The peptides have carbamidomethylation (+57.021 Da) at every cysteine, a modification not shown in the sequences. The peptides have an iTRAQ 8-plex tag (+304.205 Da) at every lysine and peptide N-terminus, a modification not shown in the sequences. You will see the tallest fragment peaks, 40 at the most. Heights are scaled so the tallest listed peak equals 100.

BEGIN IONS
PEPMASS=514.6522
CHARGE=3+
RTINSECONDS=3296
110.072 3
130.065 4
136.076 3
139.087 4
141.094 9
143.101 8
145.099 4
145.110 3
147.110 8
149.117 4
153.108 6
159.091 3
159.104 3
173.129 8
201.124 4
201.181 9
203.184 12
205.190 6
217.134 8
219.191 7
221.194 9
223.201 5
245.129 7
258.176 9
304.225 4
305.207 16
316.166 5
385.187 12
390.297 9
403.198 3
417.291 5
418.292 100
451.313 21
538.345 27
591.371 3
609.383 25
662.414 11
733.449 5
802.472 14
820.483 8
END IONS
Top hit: IPFASIASK
Assignment confidence: high, 99%
Modifications: only the fixed ones; Theoretical neutral mass: 1540.9438 Da; Mass error: -5.9 ppm; Explained intensity: 58%; Cleavages seen: 7 of 8; Order taken from the database: P2-F3
Fragment ions: 418.292 b1, 538.345 y2, 609.383 y3, 451.313 y1, 802.472 b5-H2O, 662.414 b3, 390.297 a1, 217.134 internal PF-CO, 820.483 b5, 245.129 internal PF, 733.449 b4, 591.371 y3-H2O

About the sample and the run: The sample analysed here came from Sus scrofa domesticus. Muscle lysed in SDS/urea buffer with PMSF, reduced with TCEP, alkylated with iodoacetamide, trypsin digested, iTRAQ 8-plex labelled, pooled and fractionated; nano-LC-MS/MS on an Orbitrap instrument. The sample: run type: fraction series; strain: Duroc x Landrace x Large White crossbred; material: longissimus dorsi skeletal muscle; multiplexed diets: control (1.31% lysine), lysine deficiency (0.83% lysine), lysine rescue, pooled reference; fraction: 10. The protease used was trypsin. Acquisition details: instrument Orbitrap Fusion, fragmentation HCD.